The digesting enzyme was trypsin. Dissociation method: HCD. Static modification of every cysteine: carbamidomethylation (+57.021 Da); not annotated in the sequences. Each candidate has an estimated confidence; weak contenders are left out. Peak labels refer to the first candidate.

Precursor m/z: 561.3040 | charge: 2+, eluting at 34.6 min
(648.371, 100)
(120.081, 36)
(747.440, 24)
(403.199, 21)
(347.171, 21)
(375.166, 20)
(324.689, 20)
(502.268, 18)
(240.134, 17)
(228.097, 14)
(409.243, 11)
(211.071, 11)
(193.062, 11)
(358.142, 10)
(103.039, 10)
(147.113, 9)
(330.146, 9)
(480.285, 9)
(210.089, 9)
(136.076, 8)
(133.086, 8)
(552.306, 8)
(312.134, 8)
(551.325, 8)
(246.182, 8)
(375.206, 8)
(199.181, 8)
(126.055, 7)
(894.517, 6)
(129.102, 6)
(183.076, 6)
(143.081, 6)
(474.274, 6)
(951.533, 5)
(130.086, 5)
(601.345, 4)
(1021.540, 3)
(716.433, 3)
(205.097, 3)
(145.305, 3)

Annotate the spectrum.
imm(F) 120.08 | y1-H2O 129.10 | y1-NH3 130.09 | imm(Y) 136.08 | a1 143.08 | y1 147.11 | int. GF 205.10 | b2-H2O 210.09 | b2-NH3 211.07 | b2 228.10 | int. PAA 240.13 | y2 246.18 | y6 2+ 324.69 | a3 347.17 | b3-NH3 358.14 | b3 375.17 | int. PAAY 403.20 | y3 409.24 | y4 480.29 | int. PAAYV 502.27 | y5 551.33 | precursor-H2O 2+ 552.31 | y6 648.37 | y7 747.44 | y8 894.52 | y9 951.53

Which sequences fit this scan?
- (+42.01)-QGFVPAAYVK, probability 0.99

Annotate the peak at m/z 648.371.
The signal at m/z 648.371 corresponds to y6, namely the last 6 residues (PAAYVK), charge 1+.

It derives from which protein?
Spectrin alpha chain, non-erythrocytic 1 (SPTAN1, Q13813), residues 1013 to 1022.